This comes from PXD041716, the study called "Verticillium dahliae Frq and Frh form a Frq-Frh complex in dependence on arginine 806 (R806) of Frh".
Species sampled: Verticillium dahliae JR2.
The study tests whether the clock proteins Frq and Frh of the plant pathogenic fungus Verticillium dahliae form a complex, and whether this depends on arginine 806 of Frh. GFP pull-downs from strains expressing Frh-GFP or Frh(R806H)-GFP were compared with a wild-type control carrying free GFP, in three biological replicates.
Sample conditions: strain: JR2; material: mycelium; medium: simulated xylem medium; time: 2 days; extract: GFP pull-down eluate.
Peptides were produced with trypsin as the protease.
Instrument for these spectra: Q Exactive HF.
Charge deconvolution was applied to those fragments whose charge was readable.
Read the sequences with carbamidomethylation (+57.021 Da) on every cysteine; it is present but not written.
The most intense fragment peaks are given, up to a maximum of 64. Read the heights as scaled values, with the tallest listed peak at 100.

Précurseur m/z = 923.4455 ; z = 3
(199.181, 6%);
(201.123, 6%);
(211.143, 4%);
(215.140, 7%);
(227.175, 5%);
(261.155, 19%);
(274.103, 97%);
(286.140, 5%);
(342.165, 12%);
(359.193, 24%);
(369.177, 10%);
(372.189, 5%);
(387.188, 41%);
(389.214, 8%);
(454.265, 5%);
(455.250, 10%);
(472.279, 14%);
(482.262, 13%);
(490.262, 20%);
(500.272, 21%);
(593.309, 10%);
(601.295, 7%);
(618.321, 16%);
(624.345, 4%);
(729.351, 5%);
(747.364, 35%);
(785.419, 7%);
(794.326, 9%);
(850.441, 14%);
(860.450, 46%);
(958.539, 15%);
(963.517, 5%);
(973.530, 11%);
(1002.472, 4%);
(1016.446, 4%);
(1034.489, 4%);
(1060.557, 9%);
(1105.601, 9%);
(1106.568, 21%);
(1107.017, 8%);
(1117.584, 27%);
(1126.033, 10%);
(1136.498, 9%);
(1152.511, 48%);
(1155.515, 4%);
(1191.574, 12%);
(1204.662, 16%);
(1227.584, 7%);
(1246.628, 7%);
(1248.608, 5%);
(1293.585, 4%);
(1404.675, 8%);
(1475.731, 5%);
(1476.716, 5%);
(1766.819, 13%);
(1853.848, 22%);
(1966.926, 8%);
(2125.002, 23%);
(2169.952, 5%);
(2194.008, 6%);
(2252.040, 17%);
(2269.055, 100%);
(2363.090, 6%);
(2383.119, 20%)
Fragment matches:
261.155 → y3 +GGK
389.214 → y4 +Q
490.262 → y5 +T
618.321 → y6 +Q
747.364 → y7 +E
860.450 → y8 +L
973.530 → y9 +I
1060.557 → y10 +S
1117.584 → y11 +G
1246.628 → y12 +E
1475.731 → y15 +AGT
1766.819 → y18 +GPD(na)
1853.848 → y19 +S
1966.926 → y20 +I
1034.489 → y21(2+) +T
2125.002 → y22 +G
2269.055 → y24 +GS
1191.574 → y25(2+) +L
274.103 → b3 +TGD
387.188 → b4 +L
500.272 → b5 +L
1293.585 → b14
372.189 → y4-17
601.295 → y6-17
729.351 → y7-18
2194.008 → y23-18
2252.040 → y24-17
1126.033 → y24-18(2+)
369.177 → b4-18
482.262 → b5-18
2363.090 → b25-17
359.193 → a4
472.279 → a5
199.181 → int LL-28
201.123 → int IS
215.140 → int TI
227.175 → int LL
286.140 → int GDL
Candidate: TGDLLGSGTISGPDAGTEGSILEQTQGGK plus a sodium ion in place of a proton (+21.982 Da), site not determined
Reliability: probable
Observed mass: 2767.315 Da